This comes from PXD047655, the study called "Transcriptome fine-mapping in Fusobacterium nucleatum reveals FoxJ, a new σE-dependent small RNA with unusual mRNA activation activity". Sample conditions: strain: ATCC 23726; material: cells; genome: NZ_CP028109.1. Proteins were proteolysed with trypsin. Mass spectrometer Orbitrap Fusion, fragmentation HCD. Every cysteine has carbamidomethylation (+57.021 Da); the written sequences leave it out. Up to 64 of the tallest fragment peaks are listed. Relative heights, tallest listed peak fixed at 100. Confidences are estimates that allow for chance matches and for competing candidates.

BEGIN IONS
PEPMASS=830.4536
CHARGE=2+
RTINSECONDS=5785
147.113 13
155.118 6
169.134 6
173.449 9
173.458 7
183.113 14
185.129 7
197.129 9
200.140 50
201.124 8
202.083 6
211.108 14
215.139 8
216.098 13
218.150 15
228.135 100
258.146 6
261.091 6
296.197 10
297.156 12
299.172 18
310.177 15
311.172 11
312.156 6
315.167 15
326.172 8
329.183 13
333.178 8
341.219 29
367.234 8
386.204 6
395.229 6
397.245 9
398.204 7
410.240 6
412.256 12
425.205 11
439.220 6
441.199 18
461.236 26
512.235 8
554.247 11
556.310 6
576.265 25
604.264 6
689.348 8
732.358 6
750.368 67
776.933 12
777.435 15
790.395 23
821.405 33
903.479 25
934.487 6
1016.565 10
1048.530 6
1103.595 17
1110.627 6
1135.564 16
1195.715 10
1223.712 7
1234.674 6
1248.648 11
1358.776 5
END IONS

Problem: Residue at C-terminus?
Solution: That is lysine (K).

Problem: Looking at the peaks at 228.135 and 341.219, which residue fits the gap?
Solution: The gap is 113.084, which matches leucine or isoleucine (L/I), residue mass 113.084.

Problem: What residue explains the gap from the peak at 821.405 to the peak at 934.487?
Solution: The gap comes to 113.082. The residue that fits is leucine or isoleucine (L/I), residue mass 113.084.

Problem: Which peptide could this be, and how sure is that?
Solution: LNLALSNIAPVEDYK (confidence 99%)

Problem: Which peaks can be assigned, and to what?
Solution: y1 = 147.113 | y2 = 310.177 | y3 = 425.205 | y4 = 554.247 | y6 = 750.368 | y7 = 821.405 | y8 = 934.487 | y9 = 1048.530 | y10 = 1135.564 | y11 = 1248.648 | b2 = 228.135 | b3 = 341.219 | b4 = 412.256 | y6-H2O = 732.358 | b2-NH3 = 211.108 | b4-NH3 = 395.229 | a2 = 200.140 | internal PV-CO = 169.134 | internal LS-H2O = 183.113 | internal LA = 185.129 | internal PV = 197.129 | internal LS = 201.124 | internal SN = 202.083 | internal LSN-H2O = 297.156 | internal NLA = 299.172 | internal LSN = 315.167 | internal PVE = 326.172 | internal ALSN = 386.204 | internal PVED = 441.199 | internal PVEDY = 604.264

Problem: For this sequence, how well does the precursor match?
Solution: Expected m/z 830.4512; deviation +2.8 ppm.